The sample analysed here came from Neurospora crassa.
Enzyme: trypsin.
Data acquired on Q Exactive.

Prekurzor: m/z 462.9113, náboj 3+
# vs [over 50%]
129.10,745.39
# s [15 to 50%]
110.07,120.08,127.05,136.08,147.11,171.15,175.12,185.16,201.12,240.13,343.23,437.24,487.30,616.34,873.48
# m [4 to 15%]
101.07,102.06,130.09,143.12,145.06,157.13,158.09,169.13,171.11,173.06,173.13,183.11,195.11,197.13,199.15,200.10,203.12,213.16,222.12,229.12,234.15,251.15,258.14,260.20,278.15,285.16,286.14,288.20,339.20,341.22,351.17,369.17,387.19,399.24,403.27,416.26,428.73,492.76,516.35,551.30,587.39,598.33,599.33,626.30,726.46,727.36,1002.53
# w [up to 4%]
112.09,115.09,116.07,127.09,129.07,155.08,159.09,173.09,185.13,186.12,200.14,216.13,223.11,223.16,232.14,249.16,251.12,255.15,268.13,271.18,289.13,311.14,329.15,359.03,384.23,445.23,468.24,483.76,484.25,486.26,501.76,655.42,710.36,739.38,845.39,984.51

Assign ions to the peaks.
[(101.07, "immonium Q"), (102.06, "immonium E"), (112.09, "immonium R-NH3"), (145.06, "a2"), (158.09, "y1-NH3"), (173.06, "b2"), (175.12, "y1"), (258.14, "a3"), (268.13, "b3-H2O"), (271.18, "y2-NH3"), (286.14, "b3"), (288.20, "y2"), (311.14, "EAQ-H2O internal"), (329.15, "EAQ internal"), (387.19, "EKE internal"), (399.24, "y3-NH3"), (416.26, "y3"), (428.73, "y7-NH3(2+)"), (437.24, "y7(2+)"), (486.26, "VEKE internal"), (487.30, "y4"), (492.76, "y8-H2O(2+)"), (501.76, "y8(2+)"), (551.30, "y9(2+)"), (598.33, "y5-H2O"), (616.34, "y5"), (745.39, "y6"), (873.48, "y7"), (984.51, "y8-H2O"), (1002.53, "y8")]

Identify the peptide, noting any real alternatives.
GDLVEKEEAQIR 99%

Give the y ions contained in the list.
y1, y2, y3, y4, y5, y6, y7, y8 and y9.

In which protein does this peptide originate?
Altered inheritance of mitochondria protein 41 (AIM41, Q7S8T7), residues 128 to 139.

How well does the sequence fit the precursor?
m/z (calc) = 462.9123; error = -2.2 ppm.